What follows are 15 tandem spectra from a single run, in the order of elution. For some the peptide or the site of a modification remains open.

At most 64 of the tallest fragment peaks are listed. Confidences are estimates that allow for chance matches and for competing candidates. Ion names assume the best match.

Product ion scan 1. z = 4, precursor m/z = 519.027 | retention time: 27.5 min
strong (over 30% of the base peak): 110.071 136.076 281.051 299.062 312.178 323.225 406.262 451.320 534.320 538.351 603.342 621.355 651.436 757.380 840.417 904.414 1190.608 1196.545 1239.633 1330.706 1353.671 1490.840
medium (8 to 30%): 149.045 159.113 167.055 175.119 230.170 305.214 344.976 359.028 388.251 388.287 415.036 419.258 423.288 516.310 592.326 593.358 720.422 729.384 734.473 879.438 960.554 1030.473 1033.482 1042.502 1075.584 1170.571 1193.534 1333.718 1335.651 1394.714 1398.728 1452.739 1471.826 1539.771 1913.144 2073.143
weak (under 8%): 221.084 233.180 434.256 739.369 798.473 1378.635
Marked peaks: 175.119 = y1, 312.178 = y2, 960.554 = y5, 1075.584 = y6, 1190.608 = y7, 1353.671 = y8, 1452.739 = y9, 1539.771 = y10, 406.262 = b1, 534.320 = b2, 621.355 = b3, 720.422 = b4, 1335.651 = y8-18, 516.310 = b2-18, 603.342 = b3-18, 593.358 = a3, 110.071 = imm H, 136.076 = imm Y, 305.214 = intact tag
Peptide matches:
1. (+304.21)-TQSVYDDTK(+304.21)N(+0.98)HR [high]
Molecular formula: C76[13C]14H143N21[15N]4O30; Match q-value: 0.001; Observed mass: 2072.079 Da; Residues whose order the peaks leave open: T8-N10

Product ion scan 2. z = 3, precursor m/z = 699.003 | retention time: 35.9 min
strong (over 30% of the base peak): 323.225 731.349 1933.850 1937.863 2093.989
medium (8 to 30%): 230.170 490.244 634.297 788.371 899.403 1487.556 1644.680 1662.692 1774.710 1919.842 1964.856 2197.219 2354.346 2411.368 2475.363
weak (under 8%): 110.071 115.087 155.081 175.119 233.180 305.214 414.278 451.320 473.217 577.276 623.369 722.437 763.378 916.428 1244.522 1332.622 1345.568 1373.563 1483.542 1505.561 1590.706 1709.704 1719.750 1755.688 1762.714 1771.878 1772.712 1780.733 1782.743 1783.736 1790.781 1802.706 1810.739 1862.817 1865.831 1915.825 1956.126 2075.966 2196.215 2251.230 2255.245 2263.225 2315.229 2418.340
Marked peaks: 451.320 = y1, 623.369 = y3, 722.437 = y4, 1332.622 = y10, 1590.706 = y12, 1719.750 = y13, 763.378 = b4, 1244.522 = b9, 1373.563 = b10, 1644.680 = b13, 1345.568 = a10, 305.214 = intact tag
Peptide matches:
1. (+304.21)-AEEEGGSEEEVGDK(+304.21) + a sodium ion in place of a proton (+21.982 Da) (site open) [low]
Observed mass: 2093.987 Da

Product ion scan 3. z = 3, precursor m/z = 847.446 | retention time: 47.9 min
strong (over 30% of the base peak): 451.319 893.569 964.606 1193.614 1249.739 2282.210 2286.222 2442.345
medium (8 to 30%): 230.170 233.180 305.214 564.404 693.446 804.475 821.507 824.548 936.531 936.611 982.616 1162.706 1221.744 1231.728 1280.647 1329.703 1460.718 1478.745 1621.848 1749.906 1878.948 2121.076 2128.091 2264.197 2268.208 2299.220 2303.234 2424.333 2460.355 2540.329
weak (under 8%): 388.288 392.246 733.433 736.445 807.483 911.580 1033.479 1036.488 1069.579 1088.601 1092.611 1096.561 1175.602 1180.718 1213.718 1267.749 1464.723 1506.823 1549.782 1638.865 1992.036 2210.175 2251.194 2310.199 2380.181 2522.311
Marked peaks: 451.319 = y1, 564.404 = y2, 693.446 = y3, 821.507 = y4, 936.531 = y5, 1096.561 = y6, 1193.614 = y7, 392.246 = b1, 824.548 = b2, 911.580 = b3, 982.616 = b4, 1180.718 = b6, 804.475 = y4-17, 1175.602 = y7-18, 893.569 = b3-18, 964.606 = b4-18, 1162.706 = b6-18, 1249.739 = b7-98, 1329.703 = b7-18, 1506.823 = b9-98, 1621.848 = b10-98, 1749.906 = b11-98, 1878.948 = b12-98, 1992.036 = b13-98, 2540.329 = p, 305.214 = intact tag
Peptide matches:
1. (+304.21)-SK(+304.21)SAPTS(+79.97)PC(+57.02)DQELK(+304.21) [fairly high]
Molecular formula: C87[13C]21H182N21[15N]6O37PS; Source protein: Protein kinase C epsilon type (Prkce, P09216); Location: 344-357; Observed mass: 2539.316 Da; Residues whose order the peaks leave open: P5-T6

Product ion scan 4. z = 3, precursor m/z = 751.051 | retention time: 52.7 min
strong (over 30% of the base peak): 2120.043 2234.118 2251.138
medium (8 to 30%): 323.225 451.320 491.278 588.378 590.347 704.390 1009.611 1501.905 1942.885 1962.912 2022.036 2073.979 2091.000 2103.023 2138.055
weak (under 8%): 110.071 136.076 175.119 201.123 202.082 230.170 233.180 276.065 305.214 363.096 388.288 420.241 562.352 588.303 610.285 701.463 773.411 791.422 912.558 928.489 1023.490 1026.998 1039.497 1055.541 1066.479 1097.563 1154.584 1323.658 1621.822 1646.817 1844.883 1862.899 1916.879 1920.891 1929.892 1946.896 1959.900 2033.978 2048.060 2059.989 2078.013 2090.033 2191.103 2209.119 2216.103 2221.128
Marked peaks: -
Peptide matches: no reliable match
Observed mass: 2250.131 Da

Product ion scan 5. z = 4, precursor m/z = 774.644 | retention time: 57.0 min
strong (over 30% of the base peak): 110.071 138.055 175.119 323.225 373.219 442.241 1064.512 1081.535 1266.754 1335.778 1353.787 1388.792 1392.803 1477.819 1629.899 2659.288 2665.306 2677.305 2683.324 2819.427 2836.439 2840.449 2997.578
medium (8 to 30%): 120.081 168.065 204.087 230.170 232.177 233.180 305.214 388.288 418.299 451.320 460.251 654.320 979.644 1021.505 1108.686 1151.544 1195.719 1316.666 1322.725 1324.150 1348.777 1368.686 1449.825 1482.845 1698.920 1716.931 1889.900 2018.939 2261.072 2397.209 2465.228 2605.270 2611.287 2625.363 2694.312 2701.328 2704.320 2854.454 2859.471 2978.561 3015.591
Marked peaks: 175.119 = y1, 373.219 = y3, 979.644 = b3, 1108.686 = b4, 1195.719 = b5, 1266.754 = b6, 1353.787 = b7, 1629.899 = b9, 1716.931 = b10, 442.241 = y4-98, 654.320 = y6-98, 1081.535 = y10-98, 1368.686 = y13-98, 1889.900 = y18-98, 2018.939 = y19-98, 2261.072 = y21-98, 1335.778 = b7-18, 1482.845 = b8-18, 1698.920 = b10-18, 2625.363 = b19-98, 120.081 = imm F, 305.214 = intact tag
Peptide matches:
1. (+304.21)-K(+304.21)LEESASFESLSPSSRPDS(+79.97)PTR [fairly high]
Molecular formula: C117[13C]14H214N31[15N]4O48P; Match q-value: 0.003; Source protein: Adenomatous polyposis coli protein (Apc, P70478); Location: 2455-2476; Observed mass: 3094.547 Da; Residues whose order the peaks leave open: K1-E3, F8-E9, L11-S19, P20-T21

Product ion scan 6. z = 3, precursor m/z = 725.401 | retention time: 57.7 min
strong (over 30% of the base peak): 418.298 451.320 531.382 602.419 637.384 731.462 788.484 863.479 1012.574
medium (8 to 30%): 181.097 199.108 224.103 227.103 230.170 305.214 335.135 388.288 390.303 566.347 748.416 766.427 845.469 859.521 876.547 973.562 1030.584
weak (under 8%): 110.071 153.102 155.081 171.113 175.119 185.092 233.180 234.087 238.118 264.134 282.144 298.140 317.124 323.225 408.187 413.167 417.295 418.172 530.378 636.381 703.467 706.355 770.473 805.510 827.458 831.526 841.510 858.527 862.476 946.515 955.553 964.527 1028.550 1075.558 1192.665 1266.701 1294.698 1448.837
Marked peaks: -
Peptide matches: none found
Observed mass: 2173.181 Da

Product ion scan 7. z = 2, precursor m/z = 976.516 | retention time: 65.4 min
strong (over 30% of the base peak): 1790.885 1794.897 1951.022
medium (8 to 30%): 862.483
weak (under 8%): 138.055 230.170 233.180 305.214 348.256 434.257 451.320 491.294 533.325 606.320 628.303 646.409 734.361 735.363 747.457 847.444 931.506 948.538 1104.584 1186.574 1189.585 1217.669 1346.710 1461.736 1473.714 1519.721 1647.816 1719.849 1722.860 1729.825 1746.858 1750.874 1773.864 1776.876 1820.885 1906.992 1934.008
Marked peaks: 451.320 = y1, 1104.584 = y7, 1217.669 = y8, 1346.710 = y9, 1461.736 = y10, 491.294 = b1, 606.320 = b2, 735.363 = b3, 305.214 = intact tag
Peptide matches:
1. (+304.21)-WDELETTTQAK(+304.21) with a sodium ion in place of a proton (+21.982 Da); the site is not settled [low]
Observed mass: 1951.017 Da

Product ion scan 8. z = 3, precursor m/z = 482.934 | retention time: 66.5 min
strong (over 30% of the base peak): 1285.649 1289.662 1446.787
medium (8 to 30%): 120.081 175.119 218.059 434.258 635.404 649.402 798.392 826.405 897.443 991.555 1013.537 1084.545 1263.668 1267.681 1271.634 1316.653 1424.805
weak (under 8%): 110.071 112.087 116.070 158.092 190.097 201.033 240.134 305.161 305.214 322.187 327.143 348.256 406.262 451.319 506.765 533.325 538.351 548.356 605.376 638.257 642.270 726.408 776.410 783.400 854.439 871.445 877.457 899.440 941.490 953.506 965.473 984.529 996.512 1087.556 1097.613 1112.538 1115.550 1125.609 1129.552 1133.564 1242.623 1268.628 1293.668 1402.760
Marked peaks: 175.119 = y1, 322.187 = y2, 548.356 = y4, 649.402 = y5, 1013.537 = y9, 434.258 = b1, 533.325 = b2, 798.392 = b5, 899.440 = b6, 1125.609 = b8, 158.092 = y1-17, 305.161 = y2-17, 826.405 = y7-17, 897.443 = y8-17, 996.512 = y9-17, 406.262 = a1, 871.445 = a6, 1097.613 = a8, 1446.787 = p, 112.087 = imm R-17, 120.081 = imm F, 305.214 = intact tag
Peptide matches:
1. (+304.21)-EVAGDTIIFR with a sodium ion in place of a proton (+21.982 Da) (unlocalised) [fairly high]
Source protein: Neurofascin (Nfasc, P97685); Location: 387-396; Observed mass: 1445.780 Da

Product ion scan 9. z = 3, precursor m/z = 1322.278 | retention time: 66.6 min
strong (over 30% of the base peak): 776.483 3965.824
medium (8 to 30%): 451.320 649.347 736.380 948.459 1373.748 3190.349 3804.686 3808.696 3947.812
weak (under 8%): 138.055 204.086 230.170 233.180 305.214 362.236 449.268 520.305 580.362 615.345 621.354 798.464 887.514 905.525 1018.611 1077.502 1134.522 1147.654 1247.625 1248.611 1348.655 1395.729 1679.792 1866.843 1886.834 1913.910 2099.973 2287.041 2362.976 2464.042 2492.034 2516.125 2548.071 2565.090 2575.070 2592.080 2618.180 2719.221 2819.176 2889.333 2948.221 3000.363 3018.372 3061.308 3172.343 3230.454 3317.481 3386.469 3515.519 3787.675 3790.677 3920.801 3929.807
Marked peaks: 451.320 = y1, 580.362 = y2, 776.483 = y4, 905.525 = y5, 1018.611 = y6, 1147.654 = y7, 1373.748 = y9, 1913.910 = y13, 2099.973 = y15, 2516.125 = y19, 362.236 = b1, 449.268 = b2, 520.305 = b3, 649.347 = b4, 736.380 = b5, 948.459 = b7, 1077.502 = b8, 1134.522 = b9, 1348.655 = b11, 1679.792 = b14, 2362.976 = b20, 2592.080 = b22, 887.514 = y5-18, 3000.363 = y24-17, 2575.070 = b22-17, 3172.343 = b27-17, 621.354 = a4, 305.214 = intact tag
Peptide matches:
1. (+304.21)-GSAESPDEGITTTEGEGEC(+57.02)EQTPEELEPVEK(+304.21) + a sodium ion in place of a proton (+21.982 Da) (site open) [fairly high]
Source protein: Microtubule-associated protein 1B (Map1b, P15205); Location: 880-910; Observed mass: 3963.812 Da

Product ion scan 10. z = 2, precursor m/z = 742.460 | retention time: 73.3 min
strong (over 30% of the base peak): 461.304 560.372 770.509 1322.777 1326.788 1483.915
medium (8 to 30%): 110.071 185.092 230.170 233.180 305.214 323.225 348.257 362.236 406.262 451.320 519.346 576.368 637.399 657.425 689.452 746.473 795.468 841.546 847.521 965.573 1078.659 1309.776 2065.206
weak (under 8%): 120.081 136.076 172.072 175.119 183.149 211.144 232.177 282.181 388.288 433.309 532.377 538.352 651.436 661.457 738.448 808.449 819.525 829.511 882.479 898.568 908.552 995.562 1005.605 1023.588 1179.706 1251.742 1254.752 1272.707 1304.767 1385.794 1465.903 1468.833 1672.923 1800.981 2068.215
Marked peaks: 451.320 = y1, 637.399 = y2, 738.448 = y3, 795.468 = y4, 908.552 = y5, 965.573 = y6, 1078.659 = y7, 406.262 = b1, 519.346 = b2, 576.368 = b3, 689.452 = b4, 746.473 = b5, 847.521 = b6, 433.309 = y1-18, 829.511 = b6-18, 661.457 = a4, 819.525 = a6, 1483.915 = p, 305.214 = intact tag
Peptide matches:
1. (+304.21)-TLGLGTWK(+304.21) [high]
Molecular formula: C57[13C]14H116N12[15N]4O17; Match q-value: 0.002; Observed mass: 1482.905 Da; Peptide ends: one end was not made by the enzyme; Residues whose order the peaks leave open: none

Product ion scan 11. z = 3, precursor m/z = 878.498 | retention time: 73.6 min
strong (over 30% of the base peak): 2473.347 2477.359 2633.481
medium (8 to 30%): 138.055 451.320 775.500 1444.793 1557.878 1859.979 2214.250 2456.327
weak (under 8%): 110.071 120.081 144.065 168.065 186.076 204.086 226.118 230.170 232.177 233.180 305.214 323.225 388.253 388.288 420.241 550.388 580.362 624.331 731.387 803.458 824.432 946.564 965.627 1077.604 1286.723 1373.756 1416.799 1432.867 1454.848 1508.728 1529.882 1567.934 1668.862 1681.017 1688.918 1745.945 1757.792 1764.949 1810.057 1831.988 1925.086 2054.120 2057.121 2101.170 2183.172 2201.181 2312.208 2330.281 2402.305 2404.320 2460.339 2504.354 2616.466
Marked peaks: 451.320 = y1, 580.362 = y2, 824.432 = y4, 1668.862 = y11, 2101.170 = y12, 2214.250 = y13, 420.241 = b1, 965.627 = b3, 1454.848 = b7, 1567.934 = b8, 1681.017 = b9, 1810.057 = b10, 1925.086 = b11, 2054.120 = b12, 2183.172 = b13, 2633.481 = p, 305.214 = intact tag
Peptide matches:
1. (+304.21)-DIK(+304.21)PQLELIEDEEK(+304.21) with a sodium ion in place of a proton (+21.982 Da) (unlocalised) [low]
Observed mass: 2632.472 Da

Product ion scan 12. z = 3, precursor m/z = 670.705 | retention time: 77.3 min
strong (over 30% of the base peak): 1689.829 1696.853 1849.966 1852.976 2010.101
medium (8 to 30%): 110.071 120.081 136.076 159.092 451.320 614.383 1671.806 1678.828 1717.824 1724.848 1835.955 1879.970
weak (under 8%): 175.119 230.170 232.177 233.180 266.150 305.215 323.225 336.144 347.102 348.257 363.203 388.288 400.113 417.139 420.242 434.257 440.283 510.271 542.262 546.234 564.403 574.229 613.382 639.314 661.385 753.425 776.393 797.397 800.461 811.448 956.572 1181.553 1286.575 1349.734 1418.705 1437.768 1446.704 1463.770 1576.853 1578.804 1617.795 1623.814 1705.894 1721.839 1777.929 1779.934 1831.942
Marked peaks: -
Peptide matches: unknown
Observed mass: 2009.093 Da

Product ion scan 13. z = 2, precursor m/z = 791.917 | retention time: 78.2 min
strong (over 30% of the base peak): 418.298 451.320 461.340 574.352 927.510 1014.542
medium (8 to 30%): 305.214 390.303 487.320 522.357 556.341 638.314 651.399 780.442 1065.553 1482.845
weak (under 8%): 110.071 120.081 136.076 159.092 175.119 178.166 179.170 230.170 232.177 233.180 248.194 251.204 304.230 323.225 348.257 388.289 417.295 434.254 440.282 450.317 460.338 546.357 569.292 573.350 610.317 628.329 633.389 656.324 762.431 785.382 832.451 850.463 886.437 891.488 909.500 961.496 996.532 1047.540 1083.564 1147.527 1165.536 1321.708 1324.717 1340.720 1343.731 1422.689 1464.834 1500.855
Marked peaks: 451.320 = y1, 522.357 = y2, 651.399 = y3, 780.442 = y4, 927.510 = y5, 1014.542 = y6, 1165.536 = y7, 418.298 = b1, 569.292 = b2, 656.324 = b3, 633.389 = y3-18, 762.431 = y4-18, 909.500 = y5-18, 996.532 = y6-18, 1147.527 = y7-18, 638.314 = b3-18, 785.382 = b4-18, 390.303 = a1, 628.329 = a3, 120.081 = imm F, 305.214 = intact tag
Peptide matches:
1. (+304.21)-IC(+47.98)SFEEAK(+304.21) [fairly high]
Molecular formula: C56[13C]14H113N11[15N]4O23S; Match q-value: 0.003; Source protein: Serine/threonine-protein phosphatase 2B catalytic subunit beta isoform (Ppp3cb, P20651); Location: 477-484; Observed mass: 1581.819 Da; Residues whose order the peaks leave open: none

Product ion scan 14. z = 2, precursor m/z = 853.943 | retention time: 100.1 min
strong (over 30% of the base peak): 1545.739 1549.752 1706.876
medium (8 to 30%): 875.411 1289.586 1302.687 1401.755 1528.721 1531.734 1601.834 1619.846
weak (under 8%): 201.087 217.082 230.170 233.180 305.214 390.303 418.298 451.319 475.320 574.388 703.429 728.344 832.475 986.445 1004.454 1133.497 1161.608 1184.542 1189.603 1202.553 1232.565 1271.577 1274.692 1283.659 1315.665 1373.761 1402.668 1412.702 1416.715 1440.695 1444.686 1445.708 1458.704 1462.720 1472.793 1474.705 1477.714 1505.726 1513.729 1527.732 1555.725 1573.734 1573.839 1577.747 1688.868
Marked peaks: -
Peptide matches: no reliable match
Observed mass: 1705.871 Da

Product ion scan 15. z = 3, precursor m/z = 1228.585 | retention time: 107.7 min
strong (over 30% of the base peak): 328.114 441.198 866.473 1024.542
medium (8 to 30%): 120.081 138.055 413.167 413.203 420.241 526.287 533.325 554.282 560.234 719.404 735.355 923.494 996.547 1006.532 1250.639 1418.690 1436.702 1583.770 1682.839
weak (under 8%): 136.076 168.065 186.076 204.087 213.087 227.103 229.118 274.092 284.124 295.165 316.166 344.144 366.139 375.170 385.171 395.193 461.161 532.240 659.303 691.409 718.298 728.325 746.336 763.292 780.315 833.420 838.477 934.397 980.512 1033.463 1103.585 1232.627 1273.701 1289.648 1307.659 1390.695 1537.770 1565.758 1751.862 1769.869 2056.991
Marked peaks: 295.165 = y2, 735.355 = y6, 420.241 = b1, 533.325 = b2, 719.404 = b3, 866.473 = b4, 923.494 = b5, 1024.542 = b6, 1250.639 = b8, 1307.659 = b9, 1436.702 = b10, 1583.770 = b11, 1682.839 = b12, 1769.869 = b13, 2056.991 = b16, 1006.532 = b6-18, 1103.585 = b7-18, 1232.627 = b8-18, 1289.648 = b9-18, 1418.690 = b10-18, 1565.758 = b11-18, 1751.862 = b13-18, 691.409 = a3, 838.477 = a4, 996.547 = a6, 213.087 = internal PD, 227.103 = internal PE, 229.118 = internal DL, 284.124 = internal PEG, 328.114 = internal PDD, 344.144 = internal DDL, 375.170 = internal VSMG, 385.171 = internal GTPE, 413.167 = internal PEGE, 441.198 = internal PDDL, 554.282 = internal PDDLL, 560.234 = internal PEGEF, 659.303 = internal PEGEFV, 120.081 = imm F, 136.076 = imm Y
Peptide matches:
1. (+304.21)-DIWFGTPEGEFVSMGVISDGNSYGVPDDLLY [high]
Molecular formula: C162[13C]7H244N34[15N]2O54S; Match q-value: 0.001; Source protein: Malate dehydrogenase, cytoplasmic (Mdh1, O88989); Location: 256-286; Observed mass: 3682.733 Da; Peptide ends: one end was not made by the enzyme; Residues whose order the peaks leave open: P7-E8, M14-V16, I17-V25, P26-L29, L30-Y31

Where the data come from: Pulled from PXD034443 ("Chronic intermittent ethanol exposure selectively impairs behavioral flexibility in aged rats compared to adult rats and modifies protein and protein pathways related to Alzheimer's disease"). The sample was prepared from Rattus norvegicus. Young adult (8 weeks) and aged (70 weeks) rats received ethanol or water by gavage every other day ten times, then were tested for spatial memory and behavioral flexibility. Hippocampal proteomes and phosphoproteomes were compared between ethanol- and water-treated rats within each age group using TMTpro multiplexing, with one plex per age group fractionated into many runs. Sample conditions: material: hippocampus; time: aged (70 weeks old at start); tmt mix: ethanol gavage and water gavage rats; fraction: 21. Proteins were proteolysed with trypsin. Instrument = Q Exactive HF.